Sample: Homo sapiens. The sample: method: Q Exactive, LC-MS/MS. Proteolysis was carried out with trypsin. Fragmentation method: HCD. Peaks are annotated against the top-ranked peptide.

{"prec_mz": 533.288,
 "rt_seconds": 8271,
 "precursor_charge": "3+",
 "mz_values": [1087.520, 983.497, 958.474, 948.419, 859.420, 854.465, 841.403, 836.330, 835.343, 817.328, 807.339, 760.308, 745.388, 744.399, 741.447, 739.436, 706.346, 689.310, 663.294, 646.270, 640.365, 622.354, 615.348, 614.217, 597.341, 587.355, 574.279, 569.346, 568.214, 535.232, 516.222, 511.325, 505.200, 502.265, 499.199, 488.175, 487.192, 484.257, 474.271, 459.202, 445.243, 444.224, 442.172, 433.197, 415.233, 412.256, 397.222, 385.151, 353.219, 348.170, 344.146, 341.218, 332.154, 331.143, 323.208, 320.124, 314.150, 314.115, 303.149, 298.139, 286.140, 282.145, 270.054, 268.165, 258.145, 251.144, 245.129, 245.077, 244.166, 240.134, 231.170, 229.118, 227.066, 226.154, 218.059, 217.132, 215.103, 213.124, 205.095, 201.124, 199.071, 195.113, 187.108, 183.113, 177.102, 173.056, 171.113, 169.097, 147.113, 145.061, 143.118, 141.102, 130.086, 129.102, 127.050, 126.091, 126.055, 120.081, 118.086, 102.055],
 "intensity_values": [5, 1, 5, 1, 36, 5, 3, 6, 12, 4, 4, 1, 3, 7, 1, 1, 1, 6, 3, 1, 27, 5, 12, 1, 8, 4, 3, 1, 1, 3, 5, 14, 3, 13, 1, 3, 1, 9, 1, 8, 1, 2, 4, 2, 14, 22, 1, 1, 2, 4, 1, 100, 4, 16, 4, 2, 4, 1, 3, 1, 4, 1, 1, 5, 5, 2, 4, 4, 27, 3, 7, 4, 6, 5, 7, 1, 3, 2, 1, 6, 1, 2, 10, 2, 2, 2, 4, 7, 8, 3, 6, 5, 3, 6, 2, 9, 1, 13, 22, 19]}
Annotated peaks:
m/z 147.11: y1 +K
m/z 244.17: y2 +P
m/z 341.22: y3 +P
m/z 412.26: y4 +A
m/z 511.33: y5 +V
m/z 640.37: y6 +E
m/z 739.44: y7 +V
m/z 854.47: y8 +D
m/z 983.50: y9 +E
m/z 171.11: b1 +(+42.01)-K
m/z 268.17: b2 +P
m/z 415.23: b3 +F
m/z 502.27: b4 +S
m/z 615.35: b5 +I
m/z 744.40: b6 +E
m/z 859.42: b7 +D
m/z 1087.52: b9 +VE
m/z 129.10: y1-H2O
m/z 130.09: y1-NH3
m/z 226.15: y2-H2O
m/z 323.21: y3-H2O
m/z 622.35: y6-H2O
m/z 397.22: b3-H2O
m/z 484.26: b4-H2O
m/z 597.34: b5-H2O
m/z 841.40: b7-H2O
m/z 143.12: a1
m/z 474.27: a4
m/z 587.36: a5
m/z 141.10: internal AP-CO
m/z 169.10: internal AP
m/z 183.11: internal SI-H2O
m/z 187.11: internal DV-CO
m/z 195.11: internal PP
m/z 201.12: internal SI
m/z 215.10: internal DV
m/z 217.13: internal PF-CO
m/z 227.07: internal ED-H2O
m/z 229.12: internal VE
m/z 245.08: internal ED
m/z 245.13: internal PF
m/z 344.15: internal EDV
m/z 445.24: internal PFSI
m/z 689.31: internal PFSIED
m/z 102.06: Imm-E
m/z 120.08: Imm-F
Suggested sequence: (+42.01)-KPFSIEDVEVAPPK, 0.99
Mods: acetylation on the N-terminus; Elemental formula: C74H116N16O23; Calculated monoisotopic mass: 1596.8399 Da; Intensity explained: 70%; Bonds covered: 13 of 13; From protein: All-trans-retinol dehydrogenase [NAD(+)] ADH1B (ADH1B, P00325); Position in protein: 20-33; Protein's organism: Homo sapiens; Neutral mass: 1596.842 Da